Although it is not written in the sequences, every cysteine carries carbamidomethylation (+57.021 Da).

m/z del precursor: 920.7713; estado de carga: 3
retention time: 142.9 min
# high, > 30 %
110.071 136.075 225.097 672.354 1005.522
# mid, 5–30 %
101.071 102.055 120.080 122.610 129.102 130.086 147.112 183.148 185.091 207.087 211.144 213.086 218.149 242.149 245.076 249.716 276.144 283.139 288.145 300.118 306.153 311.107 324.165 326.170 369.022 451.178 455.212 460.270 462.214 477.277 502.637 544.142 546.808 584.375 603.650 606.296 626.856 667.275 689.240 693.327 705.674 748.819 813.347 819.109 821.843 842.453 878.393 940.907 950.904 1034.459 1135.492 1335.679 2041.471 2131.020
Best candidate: HSVPGQSPDETYQSEIYGIPIDEAK
Chance of being right: 0.99
Formula: C121H182N30O44; Monoisotopic mass: 2759.2926 Da; Mass error: -0.2 ppm; Share of listed intensity explained: 72%; Bond coverage: 13 of 24; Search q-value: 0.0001; From protein: Oxidored_FMN domain-containing protein (Bm7866, A0A4E9ETA3); Position in protein: 946-970; Organism: Brugia malayi; Measured neutral mass: 2759.292 Da; Order taken from the database: H1-S2, P4-Q6, P8-E10, Y12-E15, G18-I19, P20-I21, D22-E23
Identified fragments: y6 at 672.35, Y immonium at 136.08, H immonium at 110.07, y9 at 1005.52, b2 at 225.10, internal IP-CO at 183.15, b3 at 324.17, internal PID at 326.17, y1-H2O at 129.10, y2 at 218.15, y8 at 842.45, y4 at 462.21, b6 at 606.30, internal DE at 245.08, b15++ at 821.84, b7 at 693.33, internal PD at 213.09, b16++ at 878.39, Q immonium at 101.07, y1-NH3 at 130.09, b10 at 1034.46, internal PGQ at 283.14, b14-NH3++ at 748.82, b11 at 1135.49, b2-H2O at 207.09, internal PIDE at 455.21, E immonium at 102.06, y1 at 147.11, internal IP at 211.14, internal SP at 185.09, internal SPD at 300.12, b3-H2O at 306.15

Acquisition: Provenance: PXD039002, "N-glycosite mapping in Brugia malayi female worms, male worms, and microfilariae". The sample under study is from Brugia malayi. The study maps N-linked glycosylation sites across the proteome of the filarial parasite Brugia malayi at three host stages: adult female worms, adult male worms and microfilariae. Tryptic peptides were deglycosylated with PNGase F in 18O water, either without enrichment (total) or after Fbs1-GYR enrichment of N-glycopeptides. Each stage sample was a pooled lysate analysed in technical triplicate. Experimental condition: material: whole worms; time: adult male; treatment: PNGase F deglycosylation in 18O water; extract: total tryptic peptides (no enrichment). Peptides were produced with trypsin as the protease. Instrument | Q Exactive.